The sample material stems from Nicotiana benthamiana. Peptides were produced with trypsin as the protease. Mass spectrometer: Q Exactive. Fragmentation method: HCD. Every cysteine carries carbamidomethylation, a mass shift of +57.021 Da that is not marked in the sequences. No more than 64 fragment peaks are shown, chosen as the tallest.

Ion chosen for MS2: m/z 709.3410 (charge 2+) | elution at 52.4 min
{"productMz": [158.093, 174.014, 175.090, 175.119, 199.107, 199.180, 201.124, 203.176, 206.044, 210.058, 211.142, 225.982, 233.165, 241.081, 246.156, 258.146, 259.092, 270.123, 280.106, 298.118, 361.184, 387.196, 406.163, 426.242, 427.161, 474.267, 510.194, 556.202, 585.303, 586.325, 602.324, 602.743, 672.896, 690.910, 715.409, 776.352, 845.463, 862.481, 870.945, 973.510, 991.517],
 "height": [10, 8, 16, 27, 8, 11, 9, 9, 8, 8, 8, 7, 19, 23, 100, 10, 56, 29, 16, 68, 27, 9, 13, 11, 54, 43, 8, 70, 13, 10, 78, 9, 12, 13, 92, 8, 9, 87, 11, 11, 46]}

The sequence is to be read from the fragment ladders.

The uncharged mass of the precursor at m/z 709.3410 (2+) is 1416.667 Da.

With water plus a proton (19.018) as the starting point, the y ladder from the C-terminus reads:
y1 175.119: +156.101 = R
y2 246.156: +71.037 = A
y3 361.184: +115.028 = D
y4 474.267: +113.083 = L/I
y5 602.324: +128.057 = Q
y6 715.409: +113.085 = L/I
y7 862.481: +147.072 = F
y8 991.517: +129.036 = E
The whole peptide (MH+) lies 426.16 above the last y ion, matching an unresolved gap

b fragments, read from the N-terminus, starting with one proton (1.007):
b? 298.118: +297.111 = an unresolved gap
b? 427.161: +129.043 = E
b? 556.202: +129.041 = E

So far the sequence reads [gap 297.111]EEFLQLDAR, with masses in place of the unread parts. L = Leu or Ile.

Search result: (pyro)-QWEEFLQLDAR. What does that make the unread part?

(pyro)-QW weighs 297.111, for the gap of 297.111.
Calculated mass 1416.667 Da; observed 1416.667 Da.

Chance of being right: 99%
Interpreted peaks: y1 at 175.119, y2 at 246.156, y3 at 361.184, y4 at 474.267, y5 at 602.324, y6 at 715.409, y7 at 862.481, y8 at 991.517, b2 at 298.118, b3 at 427.161, b4 at 556.202, y1-NH3 at 158.093, y5-NH3 at 585.303, y8-H2O at 973.510, b2-H2O at 280.106, a2 at 270.123, int EE-H2O at 241.081, int EE at 259.092, int EEF at 406.163